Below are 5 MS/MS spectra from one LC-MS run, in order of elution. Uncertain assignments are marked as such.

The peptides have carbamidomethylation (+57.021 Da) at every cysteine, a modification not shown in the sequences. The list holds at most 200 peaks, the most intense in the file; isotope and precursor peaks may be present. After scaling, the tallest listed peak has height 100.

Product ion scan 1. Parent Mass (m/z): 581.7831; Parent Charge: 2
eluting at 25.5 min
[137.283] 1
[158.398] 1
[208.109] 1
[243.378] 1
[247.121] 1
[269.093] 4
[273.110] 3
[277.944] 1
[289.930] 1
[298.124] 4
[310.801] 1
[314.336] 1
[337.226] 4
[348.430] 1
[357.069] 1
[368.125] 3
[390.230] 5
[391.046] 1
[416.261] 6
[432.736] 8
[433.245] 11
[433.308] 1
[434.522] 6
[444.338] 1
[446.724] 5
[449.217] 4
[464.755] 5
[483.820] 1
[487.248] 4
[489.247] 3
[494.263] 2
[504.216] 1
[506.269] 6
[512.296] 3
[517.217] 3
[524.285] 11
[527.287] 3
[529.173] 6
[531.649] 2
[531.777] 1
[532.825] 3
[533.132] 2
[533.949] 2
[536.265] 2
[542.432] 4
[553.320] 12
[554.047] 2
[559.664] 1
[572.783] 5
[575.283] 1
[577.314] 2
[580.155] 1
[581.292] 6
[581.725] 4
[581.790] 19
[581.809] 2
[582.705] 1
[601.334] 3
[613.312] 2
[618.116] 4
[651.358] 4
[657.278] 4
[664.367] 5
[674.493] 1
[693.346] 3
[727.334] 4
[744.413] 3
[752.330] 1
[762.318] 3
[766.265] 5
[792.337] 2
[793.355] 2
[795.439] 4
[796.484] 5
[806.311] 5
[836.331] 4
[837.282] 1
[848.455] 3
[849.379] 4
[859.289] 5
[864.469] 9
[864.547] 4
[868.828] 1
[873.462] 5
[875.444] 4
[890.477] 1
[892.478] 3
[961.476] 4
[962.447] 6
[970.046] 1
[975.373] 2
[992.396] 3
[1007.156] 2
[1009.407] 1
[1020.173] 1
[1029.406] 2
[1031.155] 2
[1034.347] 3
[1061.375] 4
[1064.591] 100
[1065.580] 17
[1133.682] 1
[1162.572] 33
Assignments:
416.26: y3 +LQR
553.32: y4 +H
795.44: y6 +LE
962.45: y7 +S(ph)
368.13: b3 +TVS(ph)
864.47: y7-H3PO4
432.74: y7-H3PO4²⁺
890.48: b8-H3PO4
572.78: prec-H2O²⁺
Call: TVS(ph)LEHLQR
Estimated confidence: 90%
Modified residues: phosphorylation on S3

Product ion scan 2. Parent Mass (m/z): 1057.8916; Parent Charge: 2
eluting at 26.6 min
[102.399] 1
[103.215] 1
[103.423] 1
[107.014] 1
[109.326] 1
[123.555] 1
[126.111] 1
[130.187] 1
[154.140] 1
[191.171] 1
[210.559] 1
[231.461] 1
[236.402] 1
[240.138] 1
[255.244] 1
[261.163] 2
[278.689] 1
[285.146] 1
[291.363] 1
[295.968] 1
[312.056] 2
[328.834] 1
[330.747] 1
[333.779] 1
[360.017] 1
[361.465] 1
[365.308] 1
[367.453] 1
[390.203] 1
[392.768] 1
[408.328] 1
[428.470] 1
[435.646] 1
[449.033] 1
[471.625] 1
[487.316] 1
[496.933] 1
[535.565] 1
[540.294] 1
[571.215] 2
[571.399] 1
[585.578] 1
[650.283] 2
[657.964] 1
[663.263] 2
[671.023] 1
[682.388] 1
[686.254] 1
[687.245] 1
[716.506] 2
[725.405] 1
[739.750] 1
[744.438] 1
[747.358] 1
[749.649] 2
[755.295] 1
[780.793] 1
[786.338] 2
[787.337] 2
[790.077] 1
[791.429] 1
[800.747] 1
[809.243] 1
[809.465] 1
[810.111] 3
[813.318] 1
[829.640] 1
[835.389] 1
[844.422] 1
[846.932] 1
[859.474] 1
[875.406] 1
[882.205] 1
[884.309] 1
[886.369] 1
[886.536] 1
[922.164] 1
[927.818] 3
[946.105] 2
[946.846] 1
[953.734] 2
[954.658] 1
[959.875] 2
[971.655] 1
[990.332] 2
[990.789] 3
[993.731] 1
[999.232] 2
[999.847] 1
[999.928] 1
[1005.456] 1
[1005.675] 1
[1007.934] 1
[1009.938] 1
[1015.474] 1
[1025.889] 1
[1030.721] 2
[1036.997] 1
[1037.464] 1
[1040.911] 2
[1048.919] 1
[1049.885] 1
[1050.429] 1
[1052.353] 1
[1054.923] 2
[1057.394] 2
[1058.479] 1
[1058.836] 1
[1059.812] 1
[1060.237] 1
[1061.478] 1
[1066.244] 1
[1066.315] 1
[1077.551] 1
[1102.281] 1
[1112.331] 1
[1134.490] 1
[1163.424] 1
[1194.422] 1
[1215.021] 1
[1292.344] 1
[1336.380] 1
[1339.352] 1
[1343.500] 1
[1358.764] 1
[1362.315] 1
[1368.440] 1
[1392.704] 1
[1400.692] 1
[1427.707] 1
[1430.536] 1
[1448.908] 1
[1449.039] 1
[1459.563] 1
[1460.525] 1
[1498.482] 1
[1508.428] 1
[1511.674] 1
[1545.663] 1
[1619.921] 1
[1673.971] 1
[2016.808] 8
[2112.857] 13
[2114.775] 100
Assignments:
747.36: y6
875.41: y7 +Q
927.82: y14²⁺
261.16: b2 +FL
390.20: b3 +E
571.22: b4 +T(ph)
686.25: b5 +D
1368.44: b10
884.31: b7-H3PO4
2114.78: prec
Call: FLET(ph)DS(ph)EEEQEEVNEK
Estimated confidence: 90%
Modified residues: phosphorylation on T4 and phosphorylation on S6

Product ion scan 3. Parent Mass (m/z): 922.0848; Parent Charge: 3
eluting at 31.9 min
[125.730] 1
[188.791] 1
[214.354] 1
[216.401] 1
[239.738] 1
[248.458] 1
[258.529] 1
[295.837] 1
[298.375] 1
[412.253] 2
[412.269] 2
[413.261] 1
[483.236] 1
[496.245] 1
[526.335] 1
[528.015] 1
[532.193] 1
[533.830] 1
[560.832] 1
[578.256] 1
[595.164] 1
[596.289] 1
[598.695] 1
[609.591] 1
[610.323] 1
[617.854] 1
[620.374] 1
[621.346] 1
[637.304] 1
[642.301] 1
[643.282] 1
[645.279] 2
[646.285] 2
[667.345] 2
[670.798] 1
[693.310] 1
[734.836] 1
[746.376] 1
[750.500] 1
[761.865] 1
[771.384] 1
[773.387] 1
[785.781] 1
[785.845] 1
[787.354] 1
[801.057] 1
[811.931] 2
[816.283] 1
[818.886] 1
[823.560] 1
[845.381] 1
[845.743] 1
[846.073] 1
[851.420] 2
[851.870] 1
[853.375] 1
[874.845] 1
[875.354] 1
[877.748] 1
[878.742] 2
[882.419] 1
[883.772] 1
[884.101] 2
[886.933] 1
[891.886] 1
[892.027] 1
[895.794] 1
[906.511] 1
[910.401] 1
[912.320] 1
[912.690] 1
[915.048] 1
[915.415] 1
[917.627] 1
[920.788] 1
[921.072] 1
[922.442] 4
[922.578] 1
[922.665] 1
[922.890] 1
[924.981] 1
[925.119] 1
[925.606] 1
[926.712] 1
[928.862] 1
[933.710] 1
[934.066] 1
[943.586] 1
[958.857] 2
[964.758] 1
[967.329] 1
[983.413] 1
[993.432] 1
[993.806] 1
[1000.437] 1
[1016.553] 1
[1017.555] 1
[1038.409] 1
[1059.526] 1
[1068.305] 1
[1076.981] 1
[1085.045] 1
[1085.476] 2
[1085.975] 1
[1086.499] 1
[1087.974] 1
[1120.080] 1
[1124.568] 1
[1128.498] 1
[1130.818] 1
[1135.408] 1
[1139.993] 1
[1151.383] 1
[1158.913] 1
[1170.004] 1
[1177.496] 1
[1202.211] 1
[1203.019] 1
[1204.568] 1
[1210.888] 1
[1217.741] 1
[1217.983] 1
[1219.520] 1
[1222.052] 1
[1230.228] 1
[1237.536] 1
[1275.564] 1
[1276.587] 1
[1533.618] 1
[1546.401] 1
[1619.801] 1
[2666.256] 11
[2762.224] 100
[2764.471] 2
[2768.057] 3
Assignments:
412.25: y4
750.50: y7 +PLK
1016.55: y9 +VS(ph)
667.35: y12²⁺ +DAM
773.39: y14²⁺ +PD
993.43: y18²⁺
1085.48: y20²⁺ +PS
483.24: b9²⁺
1219.52: b11 +SS(ph)
874.85: b16²⁺
560.83: y11-H3PO4²⁺
851.42: y16-H3PO4²⁺
891.89: y16-NH3²⁺
1076.98: y20-NH3²⁺
578.26: b5-NH3
875.35: b16²⁺ 13C
1017.56: y9 13C
1085.98: y20²⁺ 13C
Call: TEHQVPSSVSS(ph)PDDAMVS(ph)PLKPAPK
Estimated confidence: 60%
Competing matches: TEHQVPSSVS(ph)SPDDAMVS(ph)PLKPAPK - 15%; TEHQVPSS(ph)VSSPDDAMVS(ph)PLKPAPK - 10%

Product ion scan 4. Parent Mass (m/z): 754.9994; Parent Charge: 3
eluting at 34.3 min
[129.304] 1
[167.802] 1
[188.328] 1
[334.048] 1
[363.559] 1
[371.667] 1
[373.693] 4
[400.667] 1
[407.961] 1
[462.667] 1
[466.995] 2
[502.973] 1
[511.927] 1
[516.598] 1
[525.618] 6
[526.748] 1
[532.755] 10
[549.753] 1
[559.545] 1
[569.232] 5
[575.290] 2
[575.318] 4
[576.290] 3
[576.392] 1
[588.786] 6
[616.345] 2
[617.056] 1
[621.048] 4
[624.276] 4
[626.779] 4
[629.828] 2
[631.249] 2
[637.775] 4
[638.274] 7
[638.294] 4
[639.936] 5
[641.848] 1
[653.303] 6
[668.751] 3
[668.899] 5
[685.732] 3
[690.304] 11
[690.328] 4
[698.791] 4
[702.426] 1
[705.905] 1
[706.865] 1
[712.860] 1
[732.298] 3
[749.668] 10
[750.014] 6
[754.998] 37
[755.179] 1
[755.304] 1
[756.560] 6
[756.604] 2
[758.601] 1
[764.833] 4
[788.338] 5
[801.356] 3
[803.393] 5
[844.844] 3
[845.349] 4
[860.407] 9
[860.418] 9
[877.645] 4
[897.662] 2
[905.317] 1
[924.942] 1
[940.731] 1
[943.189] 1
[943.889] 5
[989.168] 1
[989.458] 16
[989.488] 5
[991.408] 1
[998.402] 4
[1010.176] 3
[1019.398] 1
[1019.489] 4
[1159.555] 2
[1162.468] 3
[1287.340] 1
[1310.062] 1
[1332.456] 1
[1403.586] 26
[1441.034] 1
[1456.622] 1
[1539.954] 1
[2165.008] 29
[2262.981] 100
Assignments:
575.29: y5
690.30: y6 +D
803.39: y7 +L
860.41: y8 +G
989.46: y9 +E
1159.56: y11 +GI
637.78: b10²⁺
1403.59: b11 +E
844.84: b14²⁺ +GLD
588.79: b10-H3PO4²⁺
653.30: b11-H3PO4²⁺
943.89: b16-H2O²⁺
755.00: prec³⁺
2262.98: prec
845.35: b14²⁺ 13C
Call: RISHSLY(ph)S(ph)GIEGLDESPSR
Estimated confidence: 30%
Competing matches: RISHS(ph)LY(ph)SGIEGLDESPSR - 20%; RIS(ph)HSLY(ph)SGIEGLDESPSR - 20%; RISHS(ph)LYS(ph)GIEGLDESPSR - 5%

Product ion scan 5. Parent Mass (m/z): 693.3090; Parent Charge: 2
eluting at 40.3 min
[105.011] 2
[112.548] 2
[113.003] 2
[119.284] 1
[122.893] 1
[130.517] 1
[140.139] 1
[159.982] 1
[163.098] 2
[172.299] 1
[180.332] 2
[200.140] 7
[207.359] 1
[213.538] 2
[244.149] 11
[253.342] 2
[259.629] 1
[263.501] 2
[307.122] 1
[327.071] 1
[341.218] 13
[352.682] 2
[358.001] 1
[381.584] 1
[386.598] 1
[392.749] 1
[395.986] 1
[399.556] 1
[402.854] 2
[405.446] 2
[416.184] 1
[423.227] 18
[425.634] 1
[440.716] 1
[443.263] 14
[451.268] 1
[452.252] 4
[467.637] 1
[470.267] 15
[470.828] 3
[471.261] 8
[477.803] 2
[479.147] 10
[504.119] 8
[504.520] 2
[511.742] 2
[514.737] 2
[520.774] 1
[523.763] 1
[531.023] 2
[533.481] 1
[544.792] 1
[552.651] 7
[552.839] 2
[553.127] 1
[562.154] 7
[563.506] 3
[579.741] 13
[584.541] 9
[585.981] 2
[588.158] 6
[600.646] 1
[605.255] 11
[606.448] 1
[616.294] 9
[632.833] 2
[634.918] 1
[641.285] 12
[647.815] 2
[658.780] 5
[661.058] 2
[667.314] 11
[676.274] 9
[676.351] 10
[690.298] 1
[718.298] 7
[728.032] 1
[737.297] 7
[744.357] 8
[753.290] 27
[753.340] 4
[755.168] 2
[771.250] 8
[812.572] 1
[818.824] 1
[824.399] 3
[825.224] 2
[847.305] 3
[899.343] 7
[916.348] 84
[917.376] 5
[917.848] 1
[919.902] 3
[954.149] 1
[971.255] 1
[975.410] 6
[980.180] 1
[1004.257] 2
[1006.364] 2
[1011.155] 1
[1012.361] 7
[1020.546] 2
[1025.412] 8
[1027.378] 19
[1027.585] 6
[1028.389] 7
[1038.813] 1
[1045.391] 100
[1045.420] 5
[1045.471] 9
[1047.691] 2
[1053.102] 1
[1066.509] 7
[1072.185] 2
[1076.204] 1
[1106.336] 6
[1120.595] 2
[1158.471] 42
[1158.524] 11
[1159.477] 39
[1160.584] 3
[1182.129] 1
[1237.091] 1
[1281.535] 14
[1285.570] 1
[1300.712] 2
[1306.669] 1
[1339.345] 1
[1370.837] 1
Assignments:
423.23: y3 +FEK
753.29: y5 +SY(ph)
916.35: y6 +Y
1045.39: y7 +E
1158.47: y8 +L
579.74: y8²⁺
341.22: b3 +NLL
470.27: b4 +E
1027.38: y7-H2O
452.25: b4-H2O
616.29: b5-NH3
200.14: a2
1028.39: y7-H2O 13C
1159.48: y8 13C
Call: NLLEYSY(ph)FEK
Estimated confidence: 85%
Modified residues: phosphorylation on Y7

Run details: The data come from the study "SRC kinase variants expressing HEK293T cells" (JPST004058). The specimen is from Homo sapiens. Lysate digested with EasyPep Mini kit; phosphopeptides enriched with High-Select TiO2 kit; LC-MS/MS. Conditions of this sample: strain: HEK293T; material: cell lysate; extract: TiO2 phosphopeptide enrichment. The digestion used trypsin.